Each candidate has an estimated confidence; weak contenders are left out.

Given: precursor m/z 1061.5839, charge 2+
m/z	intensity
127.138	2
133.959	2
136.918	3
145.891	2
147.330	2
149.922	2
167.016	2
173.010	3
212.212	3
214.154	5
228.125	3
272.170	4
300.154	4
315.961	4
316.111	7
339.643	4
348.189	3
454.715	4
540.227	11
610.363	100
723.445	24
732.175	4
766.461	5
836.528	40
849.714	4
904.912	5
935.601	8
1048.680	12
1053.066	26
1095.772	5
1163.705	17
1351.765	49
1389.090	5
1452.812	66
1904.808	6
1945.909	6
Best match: QLEDALTGMDLVIIPAGIPR, probability 0.90
Modified residues: none | Chemical formula: C94H160N24O29S | Bonds covered: 9 of 19 | Measured neutral mass: 2121.153 Da
Peaks accounted for: 214.154: a2, 272.170: y2, 300.154: int(DAL), 316.111: int(EDA), 540.227: b5-NH3, 610.363: y6, 723.445: y7, 836.528: y8, 935.601: y9, 1048.680: y10, 1053.066: parent-NH3^2+, 1163.705: y11, 1351.765: y13, 1452.812: y14

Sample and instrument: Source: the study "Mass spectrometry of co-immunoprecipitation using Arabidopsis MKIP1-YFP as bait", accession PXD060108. The sample analysed here came from Arabidopsis thaliana. Recorded for this sample: strain: Col-0; extract: anti-YFP co-immunoprecipitate. The protein sample was treated with trypsin for digestion. Data acquired on Q Exactive. Charge deconvolution was applied to those fragments whose charge was readable.